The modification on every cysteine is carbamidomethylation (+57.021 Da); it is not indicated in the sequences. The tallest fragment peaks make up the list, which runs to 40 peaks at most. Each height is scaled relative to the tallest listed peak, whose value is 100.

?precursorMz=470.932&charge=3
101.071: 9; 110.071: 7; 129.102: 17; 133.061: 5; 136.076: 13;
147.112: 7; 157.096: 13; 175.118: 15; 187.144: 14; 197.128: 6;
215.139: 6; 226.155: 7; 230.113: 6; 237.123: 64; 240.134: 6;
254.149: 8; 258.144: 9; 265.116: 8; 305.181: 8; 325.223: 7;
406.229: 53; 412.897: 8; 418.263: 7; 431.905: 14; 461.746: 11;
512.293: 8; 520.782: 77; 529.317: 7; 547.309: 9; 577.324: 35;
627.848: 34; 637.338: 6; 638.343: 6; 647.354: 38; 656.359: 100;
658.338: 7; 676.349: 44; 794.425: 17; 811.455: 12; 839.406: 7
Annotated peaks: y1 175.118, y4 529.317, y7 811.455, y7^2 406.229, y9^2 520.782, y10^2 577.324, y11^2 627.848, y12^2 656.359, b2 157.096, b3 258.144, y4-NH3 512.293, y7-NH3 794.425, y8-NH3^2 461.746, y12-H2O^2 647.354, b3-H2O 240.134, a2 129.102, TL-CO internal 187.144, TL-H2O internal 197.128, TL internal 215.139, TQ internal 230.113, PGQPTR internal 637.338, immonium Q 101.071
Call: VGTLTQPGQPTRR
Reliability: 99%
Other candidates: none
Chemical formula: C59H103N21O19
Calculated mass: 1409.7739 Da
Matched intensity: 68%
Bond coverage: 7 of 12
Species: Amycolatopsis mediterranei
Measured neutral mass: 1409.774 Da
Order taken from the database: T5-Q6, P7-Q9, P10-R12
Probable second peptide in the scan: TYEELSAK (2+, m/z 470.73): y1 147.112, b2 265.116, y3 305.181, y4 418.263, y5 547.309, y6 676.349

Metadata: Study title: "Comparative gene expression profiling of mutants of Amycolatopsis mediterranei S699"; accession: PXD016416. Source organism: Amycolatopsis mediterranei S699. Proteome profiling compares wild type Amycolatopsis mediterranei S699 with the mutant DCO#34, which produces 24-desmethylrifamycin B, at 42 h and 96 h of growth to study how rifamycin and its analog are made. A strain that does not produce the analog serves as negative control. The sample: material: cells. The sample was digested using trypsin. The experiment used Q Exactive as its mass spectrometer.